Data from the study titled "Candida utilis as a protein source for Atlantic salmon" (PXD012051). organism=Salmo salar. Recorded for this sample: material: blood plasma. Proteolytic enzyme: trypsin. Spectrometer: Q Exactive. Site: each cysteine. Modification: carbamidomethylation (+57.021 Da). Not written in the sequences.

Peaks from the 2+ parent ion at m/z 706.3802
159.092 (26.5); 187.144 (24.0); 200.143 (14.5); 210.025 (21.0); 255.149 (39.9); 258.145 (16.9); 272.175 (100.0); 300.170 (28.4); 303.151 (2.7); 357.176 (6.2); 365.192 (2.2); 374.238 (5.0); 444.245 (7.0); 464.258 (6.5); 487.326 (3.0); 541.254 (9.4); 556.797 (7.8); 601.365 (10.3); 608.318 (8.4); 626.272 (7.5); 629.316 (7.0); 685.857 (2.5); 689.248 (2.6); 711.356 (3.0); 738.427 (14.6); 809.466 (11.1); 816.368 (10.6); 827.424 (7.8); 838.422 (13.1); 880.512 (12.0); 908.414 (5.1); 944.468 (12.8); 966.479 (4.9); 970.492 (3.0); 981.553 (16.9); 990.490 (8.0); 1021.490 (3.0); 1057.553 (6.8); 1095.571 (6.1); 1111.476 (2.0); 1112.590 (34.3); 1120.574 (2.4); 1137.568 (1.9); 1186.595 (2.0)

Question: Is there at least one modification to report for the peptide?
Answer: No, none to report.

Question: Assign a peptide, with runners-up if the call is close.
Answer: WIMTAAHNLVQK [near certain]

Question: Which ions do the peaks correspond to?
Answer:
Imm-W	159.092
y2-NH3	258.145
a2	272.175
b2	300.170
internal-HNL	365.192
y3	374.238
y4	487.326
y10^2+	556.797
y5	601.365
y6	738.427
y7	809.466
y8	880.512
b8-NH3	908.414
y9	981.553
b9-NH3	1021.490
y10-NH3	1095.571
y10	1112.590
b10-NH3	1120.574
b10	1137.568

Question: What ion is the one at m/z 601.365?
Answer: The ion at m/z 601.365 is y5, corresponding to the last 5 residues (NLVQK), charge 1+.